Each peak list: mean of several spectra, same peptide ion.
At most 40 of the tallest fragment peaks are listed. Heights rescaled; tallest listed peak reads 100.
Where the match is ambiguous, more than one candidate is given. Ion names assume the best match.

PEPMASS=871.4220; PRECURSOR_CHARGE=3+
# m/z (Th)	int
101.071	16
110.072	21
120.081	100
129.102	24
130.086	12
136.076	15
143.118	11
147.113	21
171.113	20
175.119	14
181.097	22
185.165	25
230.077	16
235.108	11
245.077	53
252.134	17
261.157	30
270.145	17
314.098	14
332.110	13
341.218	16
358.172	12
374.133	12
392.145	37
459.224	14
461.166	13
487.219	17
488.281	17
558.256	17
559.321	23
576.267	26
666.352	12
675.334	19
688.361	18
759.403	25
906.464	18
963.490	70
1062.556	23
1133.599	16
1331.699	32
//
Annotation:
147.113	y1
261.157	y2
488.281	y4
559.321	y5
688.361	y6
759.403	y7
906.464	y8
963.490	y9
1062.556	y10
1133.599	y11
1331.699	y13
666.352	y13²⁺
245.077	b2
392.145	b3
576.267	b5
675.334	b6
129.102	y1-H2O
130.086	y1-NH3
358.172	y3-NH3
374.133	b3-H2O
487.219	b4-H2O
558.256	b5-H2O
143.118	internal-AV-CO
171.113	internal-AV
235.108	internal-SF
252.134	internal-PTA-H2O
270.145	internal-PTA
314.098	internal-DES-H2O
332.110	internal-DES
101.071	immonium Q
120.081	immonium F
Best match: EDFLAVDESFQPTAVGFAEALNNK
Match confidence: 99%
Molecular formula: C117H174N28O40
Bonds covered: 15 of 23
Protein: Acid stress chaperone HdeA (hdeA, P0AES9)

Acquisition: Species: Escherichia coli. Method used for fragmentation: HCD.